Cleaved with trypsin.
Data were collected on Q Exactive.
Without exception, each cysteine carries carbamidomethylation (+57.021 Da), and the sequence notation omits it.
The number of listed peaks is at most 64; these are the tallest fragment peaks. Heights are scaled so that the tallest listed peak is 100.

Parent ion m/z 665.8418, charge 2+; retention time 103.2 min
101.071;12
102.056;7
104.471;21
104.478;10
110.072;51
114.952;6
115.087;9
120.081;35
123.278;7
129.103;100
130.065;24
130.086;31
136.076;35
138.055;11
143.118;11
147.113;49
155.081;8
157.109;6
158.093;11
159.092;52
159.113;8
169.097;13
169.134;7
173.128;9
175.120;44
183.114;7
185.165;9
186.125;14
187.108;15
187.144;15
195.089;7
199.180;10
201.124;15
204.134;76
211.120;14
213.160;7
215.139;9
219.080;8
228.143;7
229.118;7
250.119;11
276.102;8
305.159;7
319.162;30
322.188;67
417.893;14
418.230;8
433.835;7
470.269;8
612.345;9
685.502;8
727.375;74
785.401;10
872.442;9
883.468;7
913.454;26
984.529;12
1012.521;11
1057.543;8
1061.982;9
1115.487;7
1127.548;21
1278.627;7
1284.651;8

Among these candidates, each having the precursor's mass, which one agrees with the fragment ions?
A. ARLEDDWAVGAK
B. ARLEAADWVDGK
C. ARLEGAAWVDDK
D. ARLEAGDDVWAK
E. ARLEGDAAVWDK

B, peptide ARLEAADWVDGK. b and y ions that find a matching peak: 3 for A, 11 for B, 3 for C, 3 for D and 4 for E.

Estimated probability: 99%
Annotated peaks: {"imm(E)": 102.056, "y1-H2O": 129.103, "y1-NH3": 130.086, "y1": 147.113, "imm(W)": 159.092, "y2-H2O": 186.125, "y2-NH3": 187.108, "y2": 204.134, "b2-NH3": 211.120, "b2": 228.143, "y3": 319.162, "y4": 418.230, "b4": 470.269, "b6": 612.345, "b7": 727.375, "b8": 913.454, "a9": 984.529, "b9": 1012.521, "b10": 1127.548}